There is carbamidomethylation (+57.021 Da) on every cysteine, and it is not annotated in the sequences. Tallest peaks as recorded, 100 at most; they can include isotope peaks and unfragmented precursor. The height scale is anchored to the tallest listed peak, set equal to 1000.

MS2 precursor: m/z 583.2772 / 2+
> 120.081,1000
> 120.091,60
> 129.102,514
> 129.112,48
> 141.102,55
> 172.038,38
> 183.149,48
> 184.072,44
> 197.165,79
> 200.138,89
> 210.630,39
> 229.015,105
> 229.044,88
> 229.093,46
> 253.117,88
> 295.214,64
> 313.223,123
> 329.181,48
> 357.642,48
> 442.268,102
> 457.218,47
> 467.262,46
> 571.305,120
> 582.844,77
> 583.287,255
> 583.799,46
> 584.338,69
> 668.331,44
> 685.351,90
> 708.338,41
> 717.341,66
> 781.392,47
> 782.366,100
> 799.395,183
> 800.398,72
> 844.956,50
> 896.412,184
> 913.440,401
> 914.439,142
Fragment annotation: 253.117 = y2; 200.138 = b2; 313.223 = b3; 442.268 = b4; 571.305 = b5; 685.351 = b6; 799.395 = b7; 913.440 = b8; 457.218 = b8 2+; 295.214 = b3-H2O; 668.331 = b6-NH3; 781.392 = b7-H2O; 782.366 = b7-NH3; 896.412 = b8-NH3; 229.093 = internal NN; 120.081 = imm(F); 800.398 = b7 iso1; 914.439 = b8 iso1
Call: KAIEENNNFS (toss-up) or KALEENNNFS (long shot)
Observed mass: 1164.540 Da

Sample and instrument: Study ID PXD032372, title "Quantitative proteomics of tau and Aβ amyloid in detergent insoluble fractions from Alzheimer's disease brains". The specimen is from Homo sapiens. Recorded for this sample: material: frontal cortex; clinical group: Alzheimer's disease. Proteins were digested with Lys-N. Instrument used: Orbitrap Eclipse. Fragmentation used: HCD.